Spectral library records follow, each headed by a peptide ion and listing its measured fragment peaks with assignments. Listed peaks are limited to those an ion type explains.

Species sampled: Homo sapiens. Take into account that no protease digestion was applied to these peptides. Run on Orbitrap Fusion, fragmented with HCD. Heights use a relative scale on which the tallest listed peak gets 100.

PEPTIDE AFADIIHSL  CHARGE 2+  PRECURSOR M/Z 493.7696
[86.096, 39%] [imm L/I]
[110.071, 41%] [imm H]
[120.081, 100%] [imm F]
[132.102, 7%] [y1]
[191.118, 80%] [a2]
[201.123, 3%] [y2-H2O]
[219.113, 47%] [b2]
[219.134, 6%] [y2]
[225.098, 10%] [int HS]
[229.118, 3%] [int DI]
[251.150, 7%] [int IH]
[290.150, 9%] [b3]
[300.156, 6%] [int ADI]
[334.140, 2%] [int FAD]
[338.182, 12%] [y3-H2O]
[356.193, 24%] [y3]
[364.235, 2%] [int IIH]
[405.177, 4%] [b4]
[451.266, 4%] [y4-H2O]
[458.250, 7%] [y8 2+]
[469.277, 12%] [y4]
[479.261, 3%] [int DIIH]
[484.764, 3%] [p-H2O 2+]
[518.262, 6%] [b5]
[582.362, 7%] [y5]
[697.387, 23%] [y6]
[750.413, 5%] [y7-H2O]
[768.424, 72%] [y7]
[855.436, 3%] [b8]
Probability: 0.99

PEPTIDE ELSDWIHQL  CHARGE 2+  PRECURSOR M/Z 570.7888
[84.045, 35%] [imm E-H2O]
[86.097, 100%] [imm L/I]
[101.071, 9%] [imm Q]
[102.055, 16%] [a1]
[110.072, 52%] [imm H]
[132.103, 12%] [y1]
[159.093, 21%] [imm W]
[215.140, 27%] [a2]
[243.135, 10%] [b2]
[397.223, 24%] [y3]
[510.308, 10%] [y4]
[696.388, 12%] [y5]
[898.450, 23%] [y7]
Probability: 0.99

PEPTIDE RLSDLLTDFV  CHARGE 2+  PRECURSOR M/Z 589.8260
[86.096, 19%] [imm L/I]
[118.086, 11%] [y1]
[120.080, 100%] [imm F]
[217.082, 8%] [int TD]
[235.108, 11%] [int DF-CO]
[263.103, 6%] [int DF]
[265.155, 25%] [y2]
[364.150, 4%] [int TDF]
[455.225, 8%] [b4-NH3]
[472.251, 36%] [b4]
[481.230, 5%] [y4]
[585.336, 24%] [b5]
[670.426, 5%] [a6]
[698.420, 23%] [b6]
[799.470, 7%] [b7]
[914.494, 40%] [b8]
Probability: 0.99